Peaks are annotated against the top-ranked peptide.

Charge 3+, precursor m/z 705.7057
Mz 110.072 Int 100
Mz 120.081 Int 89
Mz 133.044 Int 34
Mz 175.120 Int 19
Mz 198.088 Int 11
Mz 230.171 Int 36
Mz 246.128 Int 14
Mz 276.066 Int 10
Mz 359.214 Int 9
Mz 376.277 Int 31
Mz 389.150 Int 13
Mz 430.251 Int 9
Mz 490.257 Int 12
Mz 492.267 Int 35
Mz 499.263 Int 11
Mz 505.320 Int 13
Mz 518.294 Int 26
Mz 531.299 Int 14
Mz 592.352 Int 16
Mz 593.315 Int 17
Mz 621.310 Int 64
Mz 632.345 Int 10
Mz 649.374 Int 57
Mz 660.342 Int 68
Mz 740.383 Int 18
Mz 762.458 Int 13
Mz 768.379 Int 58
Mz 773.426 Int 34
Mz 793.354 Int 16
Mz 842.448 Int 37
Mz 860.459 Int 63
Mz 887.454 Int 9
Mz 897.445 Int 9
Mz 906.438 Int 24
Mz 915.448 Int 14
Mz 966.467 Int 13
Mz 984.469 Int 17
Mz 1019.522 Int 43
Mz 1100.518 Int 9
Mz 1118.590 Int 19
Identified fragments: y1 at 175.120, y4 at 518.294, y6 at 793.354, y7 at 906.438, y8 at 1019.522, y9 at 1118.590, b1 at 359.214, b2 at 430.251, b3 at 531.299, b4 at 660.342, b5 at 773.426, b6 at 860.459, b7++ at 499.263, b6-H2O at 842.448, b7-H2O++ at 490.257, a4 at 632.345, internal C[Carbamidomethyl]N[Deamidated] at 276.066, internal LC[Carbamidomethyl]N[Deamidated] at 389.150, immonium H at 110.072, immonium C(cam) at 133.044, intact tag at 230.171
Interpretation: [TMT6plex]-EATEISHVLLC[Carbamidomethyl]N[Deamidated]ITQ[Deamidated]R (prob. 99%)
Elemental formula: C87[13C]4H152N23[15N]O31S; Explained intensity: 55%; Bond coverage: 12 of 15; Taxon: Mus musculus; Order not shown by the fragments: C11-N12, I13-Q15

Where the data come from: The sample comes from Mus musculus. Sample conditions: strain: C57BL/6J; material: pancreatic islets.